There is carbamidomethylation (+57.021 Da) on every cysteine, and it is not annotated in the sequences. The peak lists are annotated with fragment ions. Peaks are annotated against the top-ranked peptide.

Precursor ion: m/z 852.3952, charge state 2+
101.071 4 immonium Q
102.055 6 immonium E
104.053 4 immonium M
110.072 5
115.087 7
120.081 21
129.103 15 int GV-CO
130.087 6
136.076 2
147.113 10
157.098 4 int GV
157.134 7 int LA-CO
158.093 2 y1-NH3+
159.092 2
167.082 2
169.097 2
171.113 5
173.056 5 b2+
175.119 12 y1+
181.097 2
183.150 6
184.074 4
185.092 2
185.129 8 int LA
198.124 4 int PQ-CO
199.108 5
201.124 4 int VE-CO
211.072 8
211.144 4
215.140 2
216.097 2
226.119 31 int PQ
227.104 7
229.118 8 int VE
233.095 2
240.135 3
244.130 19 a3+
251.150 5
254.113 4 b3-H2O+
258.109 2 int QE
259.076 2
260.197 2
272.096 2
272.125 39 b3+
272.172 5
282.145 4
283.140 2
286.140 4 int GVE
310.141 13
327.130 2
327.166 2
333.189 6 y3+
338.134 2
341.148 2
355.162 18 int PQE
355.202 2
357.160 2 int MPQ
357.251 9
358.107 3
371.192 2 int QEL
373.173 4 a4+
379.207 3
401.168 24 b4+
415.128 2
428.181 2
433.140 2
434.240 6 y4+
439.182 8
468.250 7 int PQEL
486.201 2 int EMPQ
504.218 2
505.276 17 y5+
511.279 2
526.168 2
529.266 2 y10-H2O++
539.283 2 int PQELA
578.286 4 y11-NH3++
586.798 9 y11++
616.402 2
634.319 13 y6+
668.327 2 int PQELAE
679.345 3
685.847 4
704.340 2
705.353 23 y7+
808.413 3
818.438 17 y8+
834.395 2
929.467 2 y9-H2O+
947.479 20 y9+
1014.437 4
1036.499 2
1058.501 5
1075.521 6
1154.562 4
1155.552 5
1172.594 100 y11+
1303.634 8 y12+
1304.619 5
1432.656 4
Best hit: DGVEMPQELAEATSAR (confidence 0.99)
Mods: none
Bond coverage: 12 of 15
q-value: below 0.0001
Organism: Neurospora crassa
Precursor neutral mass: 1702.776 Da

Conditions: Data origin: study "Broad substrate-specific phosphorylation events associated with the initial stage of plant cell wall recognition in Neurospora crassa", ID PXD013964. Species sampled: Neurospora crassa. Proteins were proteolysed with trypsin. Spectra were acquired on Q Exactive.